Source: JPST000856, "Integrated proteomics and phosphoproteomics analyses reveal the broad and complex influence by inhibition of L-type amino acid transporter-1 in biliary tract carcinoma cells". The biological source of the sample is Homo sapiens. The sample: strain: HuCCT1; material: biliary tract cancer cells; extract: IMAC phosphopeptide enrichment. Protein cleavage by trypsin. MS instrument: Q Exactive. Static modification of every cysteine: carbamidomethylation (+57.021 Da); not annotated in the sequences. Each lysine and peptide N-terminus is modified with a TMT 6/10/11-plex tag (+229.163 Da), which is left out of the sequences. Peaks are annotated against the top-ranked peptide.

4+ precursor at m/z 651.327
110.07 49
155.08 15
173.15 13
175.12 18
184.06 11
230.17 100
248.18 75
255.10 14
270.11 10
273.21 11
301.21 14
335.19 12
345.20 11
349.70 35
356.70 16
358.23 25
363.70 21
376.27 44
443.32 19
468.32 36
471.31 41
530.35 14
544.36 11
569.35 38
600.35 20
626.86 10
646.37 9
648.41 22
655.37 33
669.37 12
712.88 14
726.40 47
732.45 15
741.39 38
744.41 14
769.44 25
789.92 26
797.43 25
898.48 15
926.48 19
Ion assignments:
376.27 y1
468.32 y4 2+
569.35 y6 2+
626.86 y7 2+
655.37 y8 2+
712.88 y9 2+
741.39 y10 2+
789.92 y11 2+
301.21 b1
358.23 b2
471.31 b3
600.35 b4
646.37 y8-H2O 2+
669.37 b5-H3PO4
726.40 b6-H3PO4
797.43 b7-H3PO4
926.48 b8-H3PO4
273.21 a1
443.32 a3
155.08 internal PG
270.11 internal PGD
230.17 cleaved tag
Peptide candidates:
  AGLES[+79.9663]GAEPGDGDSDTTKK | very strong
Chemical formula: C97[13C]12H180N24[15N]3O43P
Intensity explained: 61%
From protein: H/ACA ribonucleoprotein complex subunit DKC1 (DKC1, O60832)
Location: 481-499
Order not fixed by the main ion series: S5-E8, S14-D15, T16-K18